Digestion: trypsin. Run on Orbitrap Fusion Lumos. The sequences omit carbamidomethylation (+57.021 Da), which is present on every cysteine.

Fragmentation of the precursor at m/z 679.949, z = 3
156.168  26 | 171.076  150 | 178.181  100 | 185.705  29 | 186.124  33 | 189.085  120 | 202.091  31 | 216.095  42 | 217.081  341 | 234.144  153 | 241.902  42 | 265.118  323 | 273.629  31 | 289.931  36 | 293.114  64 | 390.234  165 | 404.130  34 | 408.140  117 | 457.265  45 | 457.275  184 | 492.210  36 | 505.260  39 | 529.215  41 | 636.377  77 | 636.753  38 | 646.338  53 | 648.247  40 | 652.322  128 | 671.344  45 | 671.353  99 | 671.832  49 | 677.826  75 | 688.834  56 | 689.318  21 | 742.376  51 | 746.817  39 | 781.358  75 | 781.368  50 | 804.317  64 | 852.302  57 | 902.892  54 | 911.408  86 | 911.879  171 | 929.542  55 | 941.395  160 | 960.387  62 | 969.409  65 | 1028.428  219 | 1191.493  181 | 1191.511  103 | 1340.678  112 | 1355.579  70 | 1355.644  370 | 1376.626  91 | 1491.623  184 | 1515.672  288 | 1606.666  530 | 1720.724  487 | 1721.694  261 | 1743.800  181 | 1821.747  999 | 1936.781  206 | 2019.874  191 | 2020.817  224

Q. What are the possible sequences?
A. TDTNDDGKYSCEFDGVSK - 0.99

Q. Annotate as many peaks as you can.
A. 186.124 -> int(GK) | 189.085 -> a2 | 216.095 -> int(TN) | 217.081 -> b2 | 234.144 -> y2 | 390.234 -> y4 | 505.260 -> y5 | 652.322 -> y6 | 781.368 -> y7 | 941.395 -> y8 | 960.387 -> y17-NH3++ | 1028.428 -> y9 | 1191.493 -> y10 | 1376.626 -> y12 | 1491.623 -> y13 | 1606.666 -> y14 | 1720.724 -> y15 | 1821.747 -> y16 | 1936.781 -> y17